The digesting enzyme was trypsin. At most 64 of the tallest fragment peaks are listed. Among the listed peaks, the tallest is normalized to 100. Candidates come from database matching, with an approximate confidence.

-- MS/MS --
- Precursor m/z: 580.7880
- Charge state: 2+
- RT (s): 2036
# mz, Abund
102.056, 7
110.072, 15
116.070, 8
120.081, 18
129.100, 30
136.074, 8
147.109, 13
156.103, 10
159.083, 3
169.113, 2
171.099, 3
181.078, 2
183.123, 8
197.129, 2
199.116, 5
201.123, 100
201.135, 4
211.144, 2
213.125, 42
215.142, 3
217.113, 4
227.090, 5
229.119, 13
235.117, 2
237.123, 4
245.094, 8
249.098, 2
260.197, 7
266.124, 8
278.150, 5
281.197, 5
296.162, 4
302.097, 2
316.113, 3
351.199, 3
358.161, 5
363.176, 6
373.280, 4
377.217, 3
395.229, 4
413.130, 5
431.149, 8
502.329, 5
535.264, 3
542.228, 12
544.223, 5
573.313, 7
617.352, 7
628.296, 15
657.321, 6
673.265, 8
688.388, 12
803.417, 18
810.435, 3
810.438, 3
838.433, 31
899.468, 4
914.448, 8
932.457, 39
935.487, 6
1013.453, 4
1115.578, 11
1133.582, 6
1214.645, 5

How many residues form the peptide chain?
10 residues long.

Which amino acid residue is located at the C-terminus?
That is lysine (K).

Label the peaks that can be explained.
a2+ = 201.12, y8+ = 932.46, y7+ = 803.42, b2+ = 229.12, y6+ = 688.39, y8-H2O+ = 914.45, y2+ = 260.20, immonium E = 102.06, y5+ = 617.35, b3+ = 358.16, b5+ = 544.22, y4+ = 502.33, y3+ = 373.28, int. EDA = 316.11, int. DAD = 302.10

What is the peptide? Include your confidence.
DIEDADELIK
P(correct): 99%

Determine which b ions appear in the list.
b2, b3 and b5.